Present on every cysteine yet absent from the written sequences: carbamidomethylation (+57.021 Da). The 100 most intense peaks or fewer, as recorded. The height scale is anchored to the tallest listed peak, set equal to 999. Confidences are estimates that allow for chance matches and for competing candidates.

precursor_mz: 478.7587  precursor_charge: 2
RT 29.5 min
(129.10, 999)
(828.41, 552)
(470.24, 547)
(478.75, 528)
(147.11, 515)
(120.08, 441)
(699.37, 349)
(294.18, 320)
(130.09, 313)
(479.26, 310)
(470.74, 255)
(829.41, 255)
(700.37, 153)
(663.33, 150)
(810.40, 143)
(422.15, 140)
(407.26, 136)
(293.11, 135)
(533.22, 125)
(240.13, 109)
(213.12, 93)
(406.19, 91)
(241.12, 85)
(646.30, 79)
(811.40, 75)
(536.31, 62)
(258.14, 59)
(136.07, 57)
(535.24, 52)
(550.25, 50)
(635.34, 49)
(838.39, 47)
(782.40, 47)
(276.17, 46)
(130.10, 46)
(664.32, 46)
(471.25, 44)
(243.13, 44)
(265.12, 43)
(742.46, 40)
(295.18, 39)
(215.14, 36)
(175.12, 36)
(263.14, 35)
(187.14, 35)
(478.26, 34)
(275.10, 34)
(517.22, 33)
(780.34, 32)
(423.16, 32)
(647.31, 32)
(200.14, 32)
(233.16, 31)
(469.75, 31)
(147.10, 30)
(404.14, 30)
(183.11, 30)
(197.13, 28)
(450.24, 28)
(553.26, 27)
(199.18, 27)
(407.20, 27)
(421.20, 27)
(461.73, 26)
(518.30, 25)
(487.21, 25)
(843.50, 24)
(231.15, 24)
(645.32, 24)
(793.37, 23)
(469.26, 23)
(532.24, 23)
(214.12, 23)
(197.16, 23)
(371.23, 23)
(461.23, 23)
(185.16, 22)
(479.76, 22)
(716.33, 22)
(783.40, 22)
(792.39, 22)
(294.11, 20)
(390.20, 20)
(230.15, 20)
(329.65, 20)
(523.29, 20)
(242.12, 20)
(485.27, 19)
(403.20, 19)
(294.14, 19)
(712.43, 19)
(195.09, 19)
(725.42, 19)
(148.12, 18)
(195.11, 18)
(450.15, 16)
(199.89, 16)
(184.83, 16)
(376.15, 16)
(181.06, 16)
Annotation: 120.08 -> immonium F; 129.10 -> y1-H2O; 130.09 -> y1-NH3; 130.10 -> y1-H2O M+1; 136.07 -> immonium Y; 147.11 -> y1; 148.12 -> y1 M+1; 215.14 -> int(EL-CO); 230.15 -> a2; 240.13 -> b2-H2O; 241.12 -> b2-NH3; 242.12 -> b2-NH3 M+1; 243.13 -> int(EL); 258.14 -> b2; 265.12 -> int(EY-CO); 275.10 -> int(EY-H2O); 276.17 -> y2-H2O; 293.11 -> int(EY); 294.11 -> int(EY) M+1; 294.18 -> y2; 295.18 -> y2 M+1; 390.20 -> int(ELF); 403.20 -> b3-H2O; 404.14 -> int(EYE-H2O); 406.19 -> y6-NH3++; 407.26 -> y3; 421.20 -> b3; 422.15 -> int(EYE); 423.16 -> int(EYE) M+1; 469.75 -> precursor-H2O++; 470.24 -> precursor-NH3++; 470.74 -> precursor-NH3++ M+1; 471.25 -> precursor-NH3++ M+2; 478.75 -> precursor++; 479.26 -> precursor++ M+1; 479.76 -> precursor++ M+2; 518.30 -> y4-H2O; 532.24 -> b4-H2O; 533.22 -> b4-NH3; 535.24 -> int(EYEL); 536.31 -> y4; 550.25 -> b4; 553.26 -> int(YELF); 635.34 -> a5; 645.32 -> b5-H2O; 646.30 -> b5-NH3; 647.31 -> b5-NH3 M+1; 663.33 -> b5; 699.37 -> y5; 700.37 -> y5 M+1; 782.40 -> a6; 783.40 -> a6 M+1; 792.39 -> b6-H2O; 793.37 -> b6-NH3; 810.40 -> b6; 811.40 -> b6 M+1; 828.41 -> y6; 829.41 -> y6 M+1
Best hit: KEYELFK [0.95]
Formula: C46H69N9O13
Monoisotopic mass: 955.5015 Da
Cleavages seen: 6 of 6
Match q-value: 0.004
Measured neutral mass: 955.503 Da

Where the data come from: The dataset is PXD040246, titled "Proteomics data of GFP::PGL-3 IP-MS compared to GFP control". The sample under study is from Caenorhabditis elegans. Conditions of this sample: material: embryos; treatment: heat stress (26 °C); extract: GFP-Trap immunoprecipitation. The peptides come from proteins digested with trypsin. Tandem mass spectra were obtained on Orbitrap Exploris 480 by means of HCD fragmentation.